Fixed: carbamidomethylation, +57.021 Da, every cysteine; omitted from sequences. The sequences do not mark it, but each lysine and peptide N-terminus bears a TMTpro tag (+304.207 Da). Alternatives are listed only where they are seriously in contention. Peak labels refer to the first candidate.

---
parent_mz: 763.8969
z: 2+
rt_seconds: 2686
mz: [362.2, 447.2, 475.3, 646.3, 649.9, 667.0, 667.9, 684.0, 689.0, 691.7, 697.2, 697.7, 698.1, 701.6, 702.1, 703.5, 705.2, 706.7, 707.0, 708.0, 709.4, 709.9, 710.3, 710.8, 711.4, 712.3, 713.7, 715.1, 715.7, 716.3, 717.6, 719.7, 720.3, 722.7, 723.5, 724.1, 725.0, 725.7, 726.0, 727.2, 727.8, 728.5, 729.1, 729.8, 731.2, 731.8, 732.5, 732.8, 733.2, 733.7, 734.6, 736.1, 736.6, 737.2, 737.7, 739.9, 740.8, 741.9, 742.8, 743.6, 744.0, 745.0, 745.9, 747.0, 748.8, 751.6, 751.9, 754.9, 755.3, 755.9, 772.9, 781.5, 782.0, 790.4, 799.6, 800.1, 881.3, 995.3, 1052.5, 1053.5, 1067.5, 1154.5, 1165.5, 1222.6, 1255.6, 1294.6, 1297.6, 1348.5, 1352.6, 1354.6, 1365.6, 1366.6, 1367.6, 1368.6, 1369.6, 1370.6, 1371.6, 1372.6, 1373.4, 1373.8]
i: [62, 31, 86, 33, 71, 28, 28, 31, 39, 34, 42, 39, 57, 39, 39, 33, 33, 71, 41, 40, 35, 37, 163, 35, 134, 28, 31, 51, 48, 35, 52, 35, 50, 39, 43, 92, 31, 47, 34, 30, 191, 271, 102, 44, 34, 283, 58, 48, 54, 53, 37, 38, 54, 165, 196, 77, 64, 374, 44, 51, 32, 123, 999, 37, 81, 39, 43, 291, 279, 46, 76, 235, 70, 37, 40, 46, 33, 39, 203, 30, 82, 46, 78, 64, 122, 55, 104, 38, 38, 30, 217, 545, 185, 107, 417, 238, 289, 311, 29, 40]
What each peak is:
y(6): 737.2
y(8): 881.3
y(9): 995.3
y(10): 1052.5
y(11): 1165.5
b(1): 362.2
b(2): 475.3
b(4): 646.3
b(5): 703.5
b(6): 790.4
b(8): 1067.5
b(9): 1154.5
b(10): 1255.6
b(11): 1352.6
a(2): 447.2
precursor-H2O^2: 754.9
y(10) iso1: 1053.5
Assignment: GIGNGSNYSTPR (0.90)
Elemental formula: C58[13C]7H104N18[15N]2O22
Monoisotopic mass: 1525.7810 Da
Share of listed intensity explained: 14%
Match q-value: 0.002
Protein's organism: Streptomyces formicae
Order not shown by the fragments: N7-Y8

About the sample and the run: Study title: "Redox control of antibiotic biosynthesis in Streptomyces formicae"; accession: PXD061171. The sample was prepared from Streptomyces formicae. Sample details: material: whole-cell biomass; medium: SFM agar; time: 5 days growth. enzyme=trypsin. These are CID spectra acquired on Orbitrap Eclipse. The fragment scans are low resolution (about ±0.5 m/z).